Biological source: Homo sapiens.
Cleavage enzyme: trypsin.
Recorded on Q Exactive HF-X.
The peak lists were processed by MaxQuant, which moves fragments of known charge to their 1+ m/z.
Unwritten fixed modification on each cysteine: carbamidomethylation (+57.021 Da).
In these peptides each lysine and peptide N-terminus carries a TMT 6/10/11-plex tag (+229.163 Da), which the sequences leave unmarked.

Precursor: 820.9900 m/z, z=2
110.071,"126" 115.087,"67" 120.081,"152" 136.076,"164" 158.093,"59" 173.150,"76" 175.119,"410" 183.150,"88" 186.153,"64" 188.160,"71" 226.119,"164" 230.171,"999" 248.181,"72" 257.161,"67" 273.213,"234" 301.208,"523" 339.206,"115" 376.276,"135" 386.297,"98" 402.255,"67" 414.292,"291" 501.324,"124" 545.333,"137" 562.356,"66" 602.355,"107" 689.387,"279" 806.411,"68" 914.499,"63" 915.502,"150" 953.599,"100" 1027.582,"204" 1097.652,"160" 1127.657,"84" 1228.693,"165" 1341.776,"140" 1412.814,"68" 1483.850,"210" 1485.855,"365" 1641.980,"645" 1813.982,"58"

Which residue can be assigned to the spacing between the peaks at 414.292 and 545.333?
The distance between the peaks is 131.041, which fits the residue mass of methionine (M), 131.040.

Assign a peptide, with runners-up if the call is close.
ALMGSPQLVAAVVR
Probability correct: 99%

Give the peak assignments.
ion	m/z
y1-NH3+	158.093
y1+	175.119
intact tag	230.171
y2-NH3+	257.161
a1+	273.213
b1+	301.208
internal PQL	339.206
a2+	386.297
b2+	414.292
b3+	545.333
b4+	602.355
b5+	689.387
b7+	914.499
b8+	1027.582

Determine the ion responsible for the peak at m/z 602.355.
The ion b4+ gives the peak at m/z 602.355; it corresponds to the first 4 residues (ALMG), charge 1+.